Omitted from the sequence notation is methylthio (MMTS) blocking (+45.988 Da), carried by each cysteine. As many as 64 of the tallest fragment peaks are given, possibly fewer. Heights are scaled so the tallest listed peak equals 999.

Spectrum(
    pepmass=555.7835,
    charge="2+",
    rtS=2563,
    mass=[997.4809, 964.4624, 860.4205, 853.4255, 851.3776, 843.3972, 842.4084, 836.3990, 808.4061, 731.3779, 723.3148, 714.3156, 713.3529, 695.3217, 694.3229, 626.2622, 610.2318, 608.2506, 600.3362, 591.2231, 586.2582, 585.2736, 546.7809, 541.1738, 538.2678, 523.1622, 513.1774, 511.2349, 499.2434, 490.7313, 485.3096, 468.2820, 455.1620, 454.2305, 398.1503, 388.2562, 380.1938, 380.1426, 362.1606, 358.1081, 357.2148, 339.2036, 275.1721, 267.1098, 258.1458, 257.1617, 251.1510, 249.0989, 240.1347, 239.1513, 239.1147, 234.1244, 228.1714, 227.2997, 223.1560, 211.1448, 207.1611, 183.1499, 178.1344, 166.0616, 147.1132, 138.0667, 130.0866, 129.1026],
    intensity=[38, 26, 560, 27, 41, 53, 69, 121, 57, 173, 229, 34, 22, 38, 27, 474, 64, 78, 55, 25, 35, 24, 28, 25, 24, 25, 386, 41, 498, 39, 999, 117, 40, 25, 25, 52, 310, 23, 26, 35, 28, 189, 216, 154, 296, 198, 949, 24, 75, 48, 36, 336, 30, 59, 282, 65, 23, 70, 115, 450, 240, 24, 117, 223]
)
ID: LHEMDPLQK (99%)
Mass error: -1.3 ppm | Intensity explained: 82% | Backbone bonds with an ion: 8 of 8 | Measured neutral mass: 1109.552 Da
Annotation: 129.1026 -> y1-H2O | 130.0866 -> y1-NH3 | 147.1132 -> y1 | 183.1499 -> internal PL-CO | 211.1448 -> internal PL | 223.1560 -> a2 | 239.1147 -> internal HE-CO | 249.0989 -> internal HE-H2O | 251.1510 -> b2 | 257.1617 -> y2-H2O | 258.1458 -> y2-NH3 | 267.1098 -> internal HE | 275.1721 -> y2 | 339.2036 -> internal PLQ | 362.1606 -> b6++ | 380.1426 -> internal HEM-H2O | 380.1938 -> b3 | 388.2562 -> y3 | 398.1503 -> internal HEM | 454.2305 -> internal DPLQ | 468.2820 -> y4-NH3 | 485.3096 -> y4 | 490.7313 -> y8-NH3++ | 499.2434 -> y8++ | 511.2349 -> b4 | 513.1774 -> internal HEMD | 546.7809 -> prec-H2O++ | 600.3362 -> y5 | 608.2506 -> b5-H2O | 626.2622 -> b5 | 695.3217 -> a6 | 723.3148 -> b6 | 731.3779 -> y6 | 808.4061 -> a7 | 836.3990 -> b7 | 842.4084 -> y7-H2O | 843.3972 -> y7-NH3 | 860.4205 -> y7 | 964.4624 -> b8 | 997.4809 -> y8

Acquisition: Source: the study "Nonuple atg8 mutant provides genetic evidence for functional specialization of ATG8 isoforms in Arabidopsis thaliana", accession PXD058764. Species: Arabidopsis thaliana. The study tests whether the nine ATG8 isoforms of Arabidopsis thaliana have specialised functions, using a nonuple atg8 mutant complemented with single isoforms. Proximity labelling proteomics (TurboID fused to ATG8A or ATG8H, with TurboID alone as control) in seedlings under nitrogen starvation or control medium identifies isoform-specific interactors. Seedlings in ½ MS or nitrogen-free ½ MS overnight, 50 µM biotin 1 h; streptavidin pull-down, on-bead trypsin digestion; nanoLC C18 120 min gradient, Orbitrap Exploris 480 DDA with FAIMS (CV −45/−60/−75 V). Experimental condition: strain: Col-0; material: seedlings, 7-day-old; extract: streptavidin pull-down of biotinylated proteins, on-bead trypsin digest. The digesting enzyme was trypsin. Fragment spectra were generated by HCD and measured on Orbitrap Exploris 480.